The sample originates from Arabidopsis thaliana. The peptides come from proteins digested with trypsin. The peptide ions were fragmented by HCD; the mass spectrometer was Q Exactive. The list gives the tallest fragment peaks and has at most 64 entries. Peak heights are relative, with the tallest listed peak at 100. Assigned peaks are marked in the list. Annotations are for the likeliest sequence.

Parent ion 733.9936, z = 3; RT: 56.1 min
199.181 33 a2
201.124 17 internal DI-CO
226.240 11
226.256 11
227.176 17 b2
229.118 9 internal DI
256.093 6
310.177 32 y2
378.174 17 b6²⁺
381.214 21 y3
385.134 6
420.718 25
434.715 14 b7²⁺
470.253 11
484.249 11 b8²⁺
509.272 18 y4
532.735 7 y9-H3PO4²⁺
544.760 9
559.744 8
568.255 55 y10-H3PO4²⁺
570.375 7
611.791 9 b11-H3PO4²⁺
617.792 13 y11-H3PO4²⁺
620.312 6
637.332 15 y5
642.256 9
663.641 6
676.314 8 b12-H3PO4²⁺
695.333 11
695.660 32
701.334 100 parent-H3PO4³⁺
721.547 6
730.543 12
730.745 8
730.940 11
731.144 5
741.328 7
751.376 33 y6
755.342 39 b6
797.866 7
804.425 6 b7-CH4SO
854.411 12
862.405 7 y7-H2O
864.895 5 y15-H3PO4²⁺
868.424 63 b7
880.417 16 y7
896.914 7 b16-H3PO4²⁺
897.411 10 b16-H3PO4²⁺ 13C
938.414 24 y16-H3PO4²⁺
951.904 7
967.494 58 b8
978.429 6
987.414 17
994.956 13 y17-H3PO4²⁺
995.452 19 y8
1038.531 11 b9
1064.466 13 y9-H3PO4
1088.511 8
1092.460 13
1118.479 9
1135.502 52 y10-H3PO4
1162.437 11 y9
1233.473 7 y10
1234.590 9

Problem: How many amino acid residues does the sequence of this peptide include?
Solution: A total of 18 residues.

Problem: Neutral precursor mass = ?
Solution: Result 2198.959 Da; calc: (m/z − 1.00728) × 3.

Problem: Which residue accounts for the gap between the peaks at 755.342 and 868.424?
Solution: Gap: 113.082 | Match: leucine or isoleucine (L/I) | Residue mass: 113.084

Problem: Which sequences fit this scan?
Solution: ILM(ox)EHDIVAS(ph)DENQQAYK, probability 0.99

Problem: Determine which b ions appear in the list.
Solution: b2, b6, b7, b8 and b9.

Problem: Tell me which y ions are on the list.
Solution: y2, y3, y4, y5, y6, y7, y8, y9 and y10.